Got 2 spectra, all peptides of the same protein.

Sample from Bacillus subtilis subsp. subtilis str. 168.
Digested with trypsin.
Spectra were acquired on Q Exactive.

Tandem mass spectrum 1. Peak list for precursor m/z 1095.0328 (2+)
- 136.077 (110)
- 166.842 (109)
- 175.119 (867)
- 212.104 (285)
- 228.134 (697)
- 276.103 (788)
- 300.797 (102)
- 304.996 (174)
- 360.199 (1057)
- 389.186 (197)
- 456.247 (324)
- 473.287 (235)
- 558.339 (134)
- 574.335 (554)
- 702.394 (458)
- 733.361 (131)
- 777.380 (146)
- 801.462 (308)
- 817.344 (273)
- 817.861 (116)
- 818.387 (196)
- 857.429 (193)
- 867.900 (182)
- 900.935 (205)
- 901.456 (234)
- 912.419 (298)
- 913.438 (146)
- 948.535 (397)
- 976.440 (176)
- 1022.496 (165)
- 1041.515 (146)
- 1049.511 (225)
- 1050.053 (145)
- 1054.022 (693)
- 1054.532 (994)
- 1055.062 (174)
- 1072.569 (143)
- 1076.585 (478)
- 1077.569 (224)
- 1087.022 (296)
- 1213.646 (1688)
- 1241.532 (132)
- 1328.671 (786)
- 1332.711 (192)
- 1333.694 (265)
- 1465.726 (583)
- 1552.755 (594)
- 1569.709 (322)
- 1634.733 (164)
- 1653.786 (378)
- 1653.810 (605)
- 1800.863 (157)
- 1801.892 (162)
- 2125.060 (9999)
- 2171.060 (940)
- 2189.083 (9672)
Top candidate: GAM(ox)LFTSHDHQFVQTIANR
Assignment confidence: 0.99
Other possibilities: -
Labelled peaks: y1 (175.12); b3-64 (212.10); b3 (276.10); y3 (360.20); b4 (389.19); y4 (473.29); y5 (574.34); y6 (702.39); y12(2+) (733.36); y7 (801.46); y14-18(2+) (818.39); y15(2+) (900.94); b9-64 (912.42); y8 (948.54); y17-17(2+) (1022.50); y9 (1076.59); y10 (1213.65); b11 (1241.53); y11 (1328.67); y12 (1465.73); y13 (1552.76); y14 (1653.81); y15 (1800.86)

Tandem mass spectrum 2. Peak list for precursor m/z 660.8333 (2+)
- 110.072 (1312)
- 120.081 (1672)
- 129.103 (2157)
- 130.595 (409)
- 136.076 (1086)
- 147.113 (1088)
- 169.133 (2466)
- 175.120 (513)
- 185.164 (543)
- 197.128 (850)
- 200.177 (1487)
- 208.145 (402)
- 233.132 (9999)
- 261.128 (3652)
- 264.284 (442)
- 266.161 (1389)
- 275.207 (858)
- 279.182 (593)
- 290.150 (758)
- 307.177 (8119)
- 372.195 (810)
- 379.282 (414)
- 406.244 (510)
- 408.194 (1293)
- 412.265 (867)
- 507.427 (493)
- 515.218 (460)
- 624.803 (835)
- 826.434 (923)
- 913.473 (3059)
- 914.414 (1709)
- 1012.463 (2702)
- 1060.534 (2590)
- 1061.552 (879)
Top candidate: M(ox)LFSGEEVHKK
Assignment confidence: 0.99
Other possibilities: -
Labelled peaks: imm H (110.07); imm F (120.08); y1-18 (129.10); y1 (147.11); b2-64 (197.13); a2 (233.13); b2 (261.13); internal HK (266.16); y2 (275.21); b3 (408.19); y3 (412.27); y7 (826.43); y8 (913.47); y9 (1060.53)

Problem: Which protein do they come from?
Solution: Uncharacterized ABC transporter ATP-binding protein YkpA (ykpA, O31716).

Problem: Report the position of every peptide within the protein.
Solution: MLFSGEEVHKK (426-436), GAMLFTSHDHQFVQTIANR (487-505).

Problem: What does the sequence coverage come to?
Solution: 30 of 540 residues covered (6%).